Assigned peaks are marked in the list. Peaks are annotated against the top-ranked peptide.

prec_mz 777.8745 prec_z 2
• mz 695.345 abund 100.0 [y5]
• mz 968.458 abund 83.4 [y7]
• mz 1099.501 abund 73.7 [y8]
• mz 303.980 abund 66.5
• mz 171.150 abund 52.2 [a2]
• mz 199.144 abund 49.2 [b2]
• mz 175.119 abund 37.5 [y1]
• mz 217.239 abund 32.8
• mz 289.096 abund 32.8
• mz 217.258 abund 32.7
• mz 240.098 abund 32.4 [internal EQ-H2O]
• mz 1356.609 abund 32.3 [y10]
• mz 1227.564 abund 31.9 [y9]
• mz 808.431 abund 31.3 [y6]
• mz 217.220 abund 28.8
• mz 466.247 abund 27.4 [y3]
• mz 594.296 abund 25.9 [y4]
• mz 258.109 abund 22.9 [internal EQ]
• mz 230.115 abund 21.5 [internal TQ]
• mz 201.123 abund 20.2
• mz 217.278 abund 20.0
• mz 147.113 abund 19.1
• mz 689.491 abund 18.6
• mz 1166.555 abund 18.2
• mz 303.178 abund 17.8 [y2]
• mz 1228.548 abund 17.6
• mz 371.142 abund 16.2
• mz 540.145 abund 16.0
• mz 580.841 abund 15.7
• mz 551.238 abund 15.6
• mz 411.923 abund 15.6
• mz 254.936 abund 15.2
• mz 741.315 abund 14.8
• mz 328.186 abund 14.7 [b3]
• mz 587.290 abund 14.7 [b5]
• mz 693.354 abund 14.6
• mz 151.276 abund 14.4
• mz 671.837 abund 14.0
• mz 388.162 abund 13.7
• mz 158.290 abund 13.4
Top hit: VVEQMC[Carbamidomethyl]ITQYQR (near certain, 99%)
Modifications: carbamidomethylation on C6 | Monoisotopic mass: 1553.7330 Da | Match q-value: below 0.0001 | Measured neutral mass: 1553.734 Da | Order not shown by the fragments: none

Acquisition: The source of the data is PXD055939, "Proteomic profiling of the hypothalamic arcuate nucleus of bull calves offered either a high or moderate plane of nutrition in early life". Organism(s): Bos taurus. Experimental condition: material: hypothalamic arcuate nucleus. Cleaved with trypsin. The instrument was Q Exactive HF, and the fragmentation method was HCD.